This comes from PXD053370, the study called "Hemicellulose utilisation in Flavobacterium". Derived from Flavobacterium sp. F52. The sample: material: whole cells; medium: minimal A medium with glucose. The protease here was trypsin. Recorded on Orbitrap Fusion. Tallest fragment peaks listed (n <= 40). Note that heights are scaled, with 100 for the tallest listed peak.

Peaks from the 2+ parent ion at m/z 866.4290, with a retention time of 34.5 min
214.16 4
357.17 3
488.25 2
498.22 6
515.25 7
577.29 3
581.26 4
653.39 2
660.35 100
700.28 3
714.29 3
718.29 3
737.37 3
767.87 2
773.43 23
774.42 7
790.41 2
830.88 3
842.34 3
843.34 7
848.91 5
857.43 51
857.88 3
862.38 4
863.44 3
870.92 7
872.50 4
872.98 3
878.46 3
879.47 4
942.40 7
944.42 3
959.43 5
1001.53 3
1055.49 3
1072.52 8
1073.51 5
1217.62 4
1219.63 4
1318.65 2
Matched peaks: 214.16 = a2 | 357.17 = b3 | 498.22 = b5-NH3 | 515.25 = b5 | 660.35 = y6 | 714.29 = b7-NH3 | 773.43 = y7 | 842.34 = b8-H2O | 843.34 = b8-NH3 | 857.43 = precursor-H2O²⁺ | 872.50 = y8 | 942.40 = b9-NH3 | 959.43 = b9 | 1001.53 = y9 | 1055.49 = b10-NH3 | 1072.52 = b10 | 1217.62 = y11 | 1318.65 = y12
Plausible peptides: {"QIDGTTDEVLPMGSLR": "45%", "QIDGTTDEVLPMGSIR": "45%"}
The sequence fits with Ile and with Leu.
Precursor neutral mass: 1730.843 Da